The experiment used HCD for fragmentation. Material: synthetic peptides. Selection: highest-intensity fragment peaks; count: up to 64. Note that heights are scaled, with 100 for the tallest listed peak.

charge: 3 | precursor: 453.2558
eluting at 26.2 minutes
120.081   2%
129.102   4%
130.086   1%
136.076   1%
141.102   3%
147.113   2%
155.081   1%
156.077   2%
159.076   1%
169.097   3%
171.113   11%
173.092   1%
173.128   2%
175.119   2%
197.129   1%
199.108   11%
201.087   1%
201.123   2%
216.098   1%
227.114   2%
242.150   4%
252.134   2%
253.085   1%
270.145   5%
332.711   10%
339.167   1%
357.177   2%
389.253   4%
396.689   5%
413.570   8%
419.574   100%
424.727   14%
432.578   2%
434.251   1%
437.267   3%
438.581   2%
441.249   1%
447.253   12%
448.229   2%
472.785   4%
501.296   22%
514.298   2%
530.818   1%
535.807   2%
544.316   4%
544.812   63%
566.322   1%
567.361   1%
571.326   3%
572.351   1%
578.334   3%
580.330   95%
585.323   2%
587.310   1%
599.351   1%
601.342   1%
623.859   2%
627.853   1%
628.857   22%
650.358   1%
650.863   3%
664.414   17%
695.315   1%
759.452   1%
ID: TPASGATASLGRLR (confidence 99%)
Formula: C56H100N20O19; Calculated monoisotopic mass: 1356.7474 Da; Precursor mass error: -1.3 ppm; Explained intensity: 77%
Fragment ions: 141.102 [internal PA-CO]; 155.081 [internal AT-H2O]; 159.076 [internal AS]; 169.097 [internal PA]; 171.113 [a2]; 173.092 [internal AT]; 173.128 [internal SL-CO]; 175.119 [y1]; 199.108 [b2]; 201.123 [internal SL]; 216.098 [internal ASG]; 242.150 [a3]; 252.134 [b3-H2O]; 270.145 [b3]; 339.167 [b4-H2O]; 357.177 [b4]; 419.574 [y13^3+]; 437.267 [y8^2+]; 447.253 [prec-H2O^3+]; 472.785 [y9^2+]; 501.296 [y10^2+]; 535.807 [y11-H2O^2+]; 544.812 [y11^2+]; 571.326 [y12-H2O^2+]; 580.330 [y12^2+]; 628.857 [y13^2+]